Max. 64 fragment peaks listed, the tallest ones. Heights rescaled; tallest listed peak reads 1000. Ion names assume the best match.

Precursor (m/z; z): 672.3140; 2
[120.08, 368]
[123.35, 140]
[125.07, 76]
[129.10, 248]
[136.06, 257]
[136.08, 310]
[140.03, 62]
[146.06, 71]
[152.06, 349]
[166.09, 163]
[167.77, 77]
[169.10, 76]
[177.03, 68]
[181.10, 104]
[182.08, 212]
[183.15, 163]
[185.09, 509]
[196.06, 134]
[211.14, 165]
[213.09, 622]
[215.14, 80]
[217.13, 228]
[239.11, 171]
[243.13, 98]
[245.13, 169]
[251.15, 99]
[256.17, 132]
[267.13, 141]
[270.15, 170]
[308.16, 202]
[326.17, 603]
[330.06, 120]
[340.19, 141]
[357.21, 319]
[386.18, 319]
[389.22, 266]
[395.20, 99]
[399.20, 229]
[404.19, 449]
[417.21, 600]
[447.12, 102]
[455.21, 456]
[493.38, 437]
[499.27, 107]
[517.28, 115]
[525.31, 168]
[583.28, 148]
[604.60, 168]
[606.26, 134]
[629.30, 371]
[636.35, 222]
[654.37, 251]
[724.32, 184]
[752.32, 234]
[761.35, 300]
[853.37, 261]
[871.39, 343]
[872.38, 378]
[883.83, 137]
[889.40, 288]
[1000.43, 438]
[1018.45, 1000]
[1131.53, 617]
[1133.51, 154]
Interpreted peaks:
166.09	y1
267.13	y2
404.19	y3
517.28	y4
761.35	y6
889.40	y7
1018.45	y8
1131.53	y9
213.09	b2
326.17	b3
455.21	b4
583.28	b5
386.18	y3-H2O
499.27	y4-H2O
871.39	y7-H2O
872.38	y7-NH3
1000.43	y8-H2O
308.16	b3-H2O
185.09	a2
183.15	int. PL-CO
211.14	int. PL
215.14	int. LE-CO
239.11	int. HT
243.13	int. LE
251.15	int. LH
340.19	int. PLE
120.08	F immonium
Suggested sequence: DPLEQDELHTF - secure
PTMs: none | Elemental formula: C59H86N14O22 | Calculated mass: 1342.6041 Da | Cleavages seen: 8 of 10 | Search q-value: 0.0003

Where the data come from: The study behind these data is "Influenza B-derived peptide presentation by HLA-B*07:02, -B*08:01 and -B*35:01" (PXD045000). Taxon: Homo sapiens. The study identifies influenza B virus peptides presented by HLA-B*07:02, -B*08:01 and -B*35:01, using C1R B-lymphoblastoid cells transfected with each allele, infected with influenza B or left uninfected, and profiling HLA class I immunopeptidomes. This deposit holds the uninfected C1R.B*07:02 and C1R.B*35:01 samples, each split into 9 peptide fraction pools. Sample details: strain: C1R.B*35:01; material: B-lymphoblastoid cells; genotype: transfected with HLA-B*35:01; treatment: uninfected; extract: HLA class I peptides immunopurified with W6/32 antibody; fraction: pool 1. The peptides were not produced by a protease digestion step. The instrument was Q Exactive.